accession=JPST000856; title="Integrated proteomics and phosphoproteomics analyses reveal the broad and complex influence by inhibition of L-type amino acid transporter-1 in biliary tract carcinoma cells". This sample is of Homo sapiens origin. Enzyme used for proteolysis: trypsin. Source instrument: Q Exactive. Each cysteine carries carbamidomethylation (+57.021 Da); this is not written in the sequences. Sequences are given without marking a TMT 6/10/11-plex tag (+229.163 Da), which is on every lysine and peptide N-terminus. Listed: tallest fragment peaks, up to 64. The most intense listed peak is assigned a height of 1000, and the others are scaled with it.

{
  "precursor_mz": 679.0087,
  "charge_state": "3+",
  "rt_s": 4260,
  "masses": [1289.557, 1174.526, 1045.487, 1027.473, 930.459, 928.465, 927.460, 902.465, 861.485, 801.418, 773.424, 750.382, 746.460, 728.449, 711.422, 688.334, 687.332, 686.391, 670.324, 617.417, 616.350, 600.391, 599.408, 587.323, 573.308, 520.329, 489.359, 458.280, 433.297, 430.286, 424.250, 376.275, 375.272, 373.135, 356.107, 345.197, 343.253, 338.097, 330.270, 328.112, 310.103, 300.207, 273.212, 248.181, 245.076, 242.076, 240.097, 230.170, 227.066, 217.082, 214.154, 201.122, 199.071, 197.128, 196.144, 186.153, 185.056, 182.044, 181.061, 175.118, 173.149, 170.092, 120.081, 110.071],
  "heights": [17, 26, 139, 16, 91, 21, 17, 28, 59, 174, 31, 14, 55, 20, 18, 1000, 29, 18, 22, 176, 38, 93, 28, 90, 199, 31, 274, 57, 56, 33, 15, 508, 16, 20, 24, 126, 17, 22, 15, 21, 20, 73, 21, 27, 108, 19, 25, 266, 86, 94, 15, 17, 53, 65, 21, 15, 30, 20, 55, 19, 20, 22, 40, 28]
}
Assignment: DLDDIEDEN(+0.98)EQLK (0.99)
Chemical formula: C80[13C]8H141N17[15N]2O35; Intensity explained: 78%; Bonds covered: 12 of 12; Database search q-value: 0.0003; Taxon: Homo sapiens
Peak assignments: 688.33 b4, 376.28 y1, 489.36 y2, 230.17 intact tag, 573.31 b3, 617.42 y3, 801.42 b5, 1045.49 b7, 345.20 b1, 245.08 int ED, 217.08 int ED-CO, 600.39 y3-NH3, 930.46 b6, 227.07 int ED-H2O, 861.49 y5, 458.28 b2, 746.46 y4, 430.29 a2, 773.42 a5, 599.41 y3-H2O, 902.47 a6, 1174.53 b8, 670.32 b4-H2O, 728.45 y4-H2O, 373.14 int N(+0.98)EQ, 1289.56 b9, 1027.47 b7-H2O